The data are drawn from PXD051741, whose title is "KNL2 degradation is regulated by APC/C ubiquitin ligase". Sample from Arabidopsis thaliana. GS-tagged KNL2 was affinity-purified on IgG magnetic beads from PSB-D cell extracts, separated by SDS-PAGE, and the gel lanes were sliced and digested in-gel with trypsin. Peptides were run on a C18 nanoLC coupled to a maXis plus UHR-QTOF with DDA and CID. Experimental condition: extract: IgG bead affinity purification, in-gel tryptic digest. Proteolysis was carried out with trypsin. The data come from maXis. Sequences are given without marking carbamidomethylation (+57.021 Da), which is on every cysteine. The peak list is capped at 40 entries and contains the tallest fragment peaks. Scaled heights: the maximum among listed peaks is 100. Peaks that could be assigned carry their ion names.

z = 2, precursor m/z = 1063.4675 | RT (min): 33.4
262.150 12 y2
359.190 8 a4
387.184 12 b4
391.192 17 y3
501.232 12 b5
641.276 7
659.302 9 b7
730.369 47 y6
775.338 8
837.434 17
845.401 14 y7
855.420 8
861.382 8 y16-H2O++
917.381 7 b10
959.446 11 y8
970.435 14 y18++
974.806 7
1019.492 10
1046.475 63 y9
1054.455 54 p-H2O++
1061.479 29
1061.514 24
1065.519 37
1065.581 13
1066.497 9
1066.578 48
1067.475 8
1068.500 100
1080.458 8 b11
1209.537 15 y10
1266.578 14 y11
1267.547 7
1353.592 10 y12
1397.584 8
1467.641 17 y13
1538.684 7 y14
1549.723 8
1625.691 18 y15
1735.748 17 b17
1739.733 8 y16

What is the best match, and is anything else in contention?
DASLNSANSGYSNDPELESR, secure, 99%

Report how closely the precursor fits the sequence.
Calculated m/z: 1063.4671; error: +0.4 ppm.

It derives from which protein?
RanBP2-type domain-containing protein (C24_LOCUS22448, A0A5S9Y7C5), residues 339 to 358; the same sequence is also encoded elsewhere (other genes: 2).

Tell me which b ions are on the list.
b4, b5, b7, b10, b11 and b17.

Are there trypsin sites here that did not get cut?
Zero missed sites.